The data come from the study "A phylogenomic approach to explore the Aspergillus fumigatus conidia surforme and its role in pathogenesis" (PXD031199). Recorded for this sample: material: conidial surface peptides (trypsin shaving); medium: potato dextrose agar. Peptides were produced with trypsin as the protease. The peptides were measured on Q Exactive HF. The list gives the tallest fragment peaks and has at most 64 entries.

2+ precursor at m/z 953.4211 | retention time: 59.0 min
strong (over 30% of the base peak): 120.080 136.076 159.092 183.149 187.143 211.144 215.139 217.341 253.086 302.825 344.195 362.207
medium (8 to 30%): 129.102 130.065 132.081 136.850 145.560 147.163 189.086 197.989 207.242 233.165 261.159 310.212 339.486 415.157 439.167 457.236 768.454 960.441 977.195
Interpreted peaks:
253.09	y2
439.17	y3
215.14	b2
362.21	b3
189.09	y2-CH4SO
344.20	b3-H2O
187.14	a2
233.17	IF-CO internal
261.16	IF internal
120.08	immonium F
136.08	immonium Y
159.09	immonium W
Assignment: TIFLTAGDAGNGADYWM(+15.99)S
Assignment confidence: 60%
Could also be: none
Observed mass: 1904.828 Da